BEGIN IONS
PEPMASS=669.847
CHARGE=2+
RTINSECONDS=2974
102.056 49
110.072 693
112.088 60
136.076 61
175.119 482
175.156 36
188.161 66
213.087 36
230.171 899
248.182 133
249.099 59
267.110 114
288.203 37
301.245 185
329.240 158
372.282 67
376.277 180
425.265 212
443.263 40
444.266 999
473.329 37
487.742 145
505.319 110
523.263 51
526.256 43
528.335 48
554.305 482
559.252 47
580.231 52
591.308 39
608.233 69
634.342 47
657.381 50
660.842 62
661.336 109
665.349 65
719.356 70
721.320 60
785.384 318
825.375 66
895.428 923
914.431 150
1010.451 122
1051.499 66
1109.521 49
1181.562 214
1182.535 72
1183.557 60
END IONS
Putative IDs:
1) (+229.16)-VDPEDEHLR 0.99
Mods: a TMT 6/10/11-plex tag on the N-terminus; Matched intensity: 77%; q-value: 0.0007; Neutral mass: 1337.679 Da; Order taken from the database: P3-D5
Matched peaks:
- b2+, 444.266
- y7+, 895.428
- intact tag, 230.171
- immonium H, 110.072
- y1+, 175.119
- y4+, 554.305
- b5+, 785.384
- y3+, 425.265
- a1+, 301.245
- b1+, 329.240
- b6+, 914.431
- y8+, 1010.451
- EH internal, 267.110
- precursor-NH3++, 661.336
- PEDEH internal, 608.233
- b7+, 1051.499
- precursor-H2O++, 660.842
- PEDEHL internal, 721.320
- immonium R-NH3, 112.088
- EH-H2O internal, 249.099
- immonium E, 102.056
- y2+, 288.203
- DP internal, 213.087

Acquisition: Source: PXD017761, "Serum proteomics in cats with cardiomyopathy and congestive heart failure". The specimen is from Felis catus. Conditions of this sample: material: serum. Proteins were cut into peptides with trypsin. Analysis was carried out on Q Exactive.